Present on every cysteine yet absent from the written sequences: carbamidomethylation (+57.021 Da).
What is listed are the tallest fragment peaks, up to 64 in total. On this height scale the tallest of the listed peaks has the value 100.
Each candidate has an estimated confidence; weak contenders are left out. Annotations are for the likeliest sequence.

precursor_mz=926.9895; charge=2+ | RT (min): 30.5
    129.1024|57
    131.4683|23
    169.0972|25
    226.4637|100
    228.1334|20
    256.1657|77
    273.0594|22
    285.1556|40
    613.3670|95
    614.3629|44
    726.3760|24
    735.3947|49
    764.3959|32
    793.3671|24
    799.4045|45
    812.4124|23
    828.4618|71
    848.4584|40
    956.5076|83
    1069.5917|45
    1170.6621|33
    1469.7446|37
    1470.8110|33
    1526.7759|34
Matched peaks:
y6: 613.3670
y9: 956.5076
b3: 256.1657
y8: 828.4618
a2: 129.1024
y14^2: 735.3947
y10: 1069.5917
y16^2: 799.4045
y14: 1469.7446
y15: 1526.7759
y11: 1170.6621
int(PA): 169.0972
y14-H2O^2: 726.3760
int(VAG): 228.1334
Candidate: GVVAGPDSTLQSQPANAIK
Estimated probability: 90%
Next best: none
Mods: none
Share of listed intensity explained: 64%
Cleavages seen: 8 of 18
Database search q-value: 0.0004
Order taken from the database: G1-V3, P6-S8, S12-Q13, P14-K19

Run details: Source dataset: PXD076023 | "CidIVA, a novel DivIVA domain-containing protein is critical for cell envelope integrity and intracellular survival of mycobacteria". The study examines the function of DivIVA-domain proteins of Mycobacterium smegmatis, here the interaction partners of Msm5083 in lipid biogenesis. Anti-FLAG immunoprecipitates from a strain expressing 3XFLAG-tagged Msm5083 and from a control strain carrying the empty 3XFLAG vector, both grown 12 h, were compared in four biological replicates each. Experimental condition: organism: Mycobacterium smegmatis; material: cell lysate immunoprecipitate; treatment: anti-FLAG pull-down; time: 12 h growth. The peptides result from digestion with trypsin. The spectra come from orbitrap, and fragmentation was by HCD.